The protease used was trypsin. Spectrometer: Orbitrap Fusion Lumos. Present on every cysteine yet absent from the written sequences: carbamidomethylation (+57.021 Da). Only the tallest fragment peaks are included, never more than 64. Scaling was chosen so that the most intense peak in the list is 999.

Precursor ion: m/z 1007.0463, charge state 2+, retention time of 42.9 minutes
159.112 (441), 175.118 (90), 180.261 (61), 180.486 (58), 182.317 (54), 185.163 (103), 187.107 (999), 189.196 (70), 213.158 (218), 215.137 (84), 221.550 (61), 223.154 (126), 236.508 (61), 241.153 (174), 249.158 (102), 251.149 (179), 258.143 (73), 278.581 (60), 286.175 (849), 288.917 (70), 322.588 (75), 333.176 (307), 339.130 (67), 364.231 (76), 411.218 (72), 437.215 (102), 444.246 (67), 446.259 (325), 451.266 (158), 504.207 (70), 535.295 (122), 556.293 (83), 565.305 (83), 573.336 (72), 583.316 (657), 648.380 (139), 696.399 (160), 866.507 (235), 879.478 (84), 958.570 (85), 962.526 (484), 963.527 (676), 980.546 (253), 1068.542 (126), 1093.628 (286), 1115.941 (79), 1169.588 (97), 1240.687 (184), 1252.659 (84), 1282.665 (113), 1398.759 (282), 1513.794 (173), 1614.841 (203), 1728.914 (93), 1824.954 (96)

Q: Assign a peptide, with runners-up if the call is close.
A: SVVLTN(deam)GTFLNGLIHIGEK
How sure: almost certain, 99%

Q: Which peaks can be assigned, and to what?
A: 333.176 y3+ | 446.259 y4+ | 583.316 y5+ | 696.399 y6+ | 866.507 y8+ | 980.546 y9+ | 1093.628 y10+ | 1240.687 y11+ | 1398.759 y13+ | 1513.794 y14+ | 1614.841 y15+ | 963.527 y18++ | 187.107 b2+ | 286.175 b3+ | 258.143 y2-H2O+ | 565.305 y5-H2O+ | 962.526 y9-H2O+ | 159.112 a2+ | 185.163 VL-CO internal | 213.158 VL internal | 215.137 LT internal | 223.154 IH-CO internal | 251.149 IH internal | 364.231 LIH internal | 437.215 HIGE internal

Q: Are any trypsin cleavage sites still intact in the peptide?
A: None were missed.

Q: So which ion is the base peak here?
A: What appears at m/z 187.107 is b2+, namely the first 2 residues (SV), charge 1+.

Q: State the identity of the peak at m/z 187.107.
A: The ion b2+ accounts for m/z 187.107: the first 2 residues (SV), charge 1+.